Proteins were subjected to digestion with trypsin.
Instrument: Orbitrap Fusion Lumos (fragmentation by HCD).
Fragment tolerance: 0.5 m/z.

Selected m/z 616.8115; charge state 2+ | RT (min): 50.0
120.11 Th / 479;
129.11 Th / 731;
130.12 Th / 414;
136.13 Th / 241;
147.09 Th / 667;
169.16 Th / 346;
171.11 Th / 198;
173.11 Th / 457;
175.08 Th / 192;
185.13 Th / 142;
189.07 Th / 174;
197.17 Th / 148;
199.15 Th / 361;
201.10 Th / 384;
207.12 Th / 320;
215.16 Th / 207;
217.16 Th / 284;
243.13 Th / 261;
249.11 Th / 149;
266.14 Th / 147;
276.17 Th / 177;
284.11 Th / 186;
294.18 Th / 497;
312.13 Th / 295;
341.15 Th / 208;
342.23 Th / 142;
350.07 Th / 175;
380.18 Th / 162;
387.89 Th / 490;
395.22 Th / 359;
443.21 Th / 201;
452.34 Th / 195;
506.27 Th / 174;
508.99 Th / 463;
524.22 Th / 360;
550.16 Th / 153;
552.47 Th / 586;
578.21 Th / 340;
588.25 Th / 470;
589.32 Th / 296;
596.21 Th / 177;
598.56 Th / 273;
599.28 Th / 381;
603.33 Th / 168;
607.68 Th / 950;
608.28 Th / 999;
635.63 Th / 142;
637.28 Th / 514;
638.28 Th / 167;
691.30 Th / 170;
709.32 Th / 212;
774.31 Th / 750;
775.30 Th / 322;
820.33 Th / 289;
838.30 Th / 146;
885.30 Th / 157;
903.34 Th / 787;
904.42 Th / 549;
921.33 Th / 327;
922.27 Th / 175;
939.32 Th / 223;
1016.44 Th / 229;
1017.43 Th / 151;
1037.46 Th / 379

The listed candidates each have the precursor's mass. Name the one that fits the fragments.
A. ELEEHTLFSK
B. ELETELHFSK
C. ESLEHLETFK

C. How many b and y ions match? 4 for A, 3 for B and 17 for C.

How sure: 0.99
Explained peaks: {"120.11": "Imm-F", "129.11": "y(1)-H2O", "147.09": "y(1)", "189.07": "a(2)", "217.16": "b(2)", "276.17": "y(2)-H2O", "294.18": "y(2)", "312.13": "b(3)-H2O", "387.89": "y(6)++", "395.22": "y(3)", "452.34": "y(7)++", "506.27": "y(4)-H2O", "508.99": "y(8)++", "524.22": "y(4)", "552.47": "y(9)++", "578.21": "b(5)-H2O", "596.21": "b(5)", "607.68": "p-H2O++", "637.28": "y(5)", "638.28": "y(5) isotope", "691.30": "b(6)-H2O", "709.32": "b(6)", "774.31": "y(6)", "775.30": "y(6) isotope", "820.33": "b(7)-H2O", "838.30": "b(7)", "903.34": "y(7)", "904.42": "y(7) isotope", "939.32": "b(8)", "1016.44": "y(8)", "1017.43": "y(8) isotope"}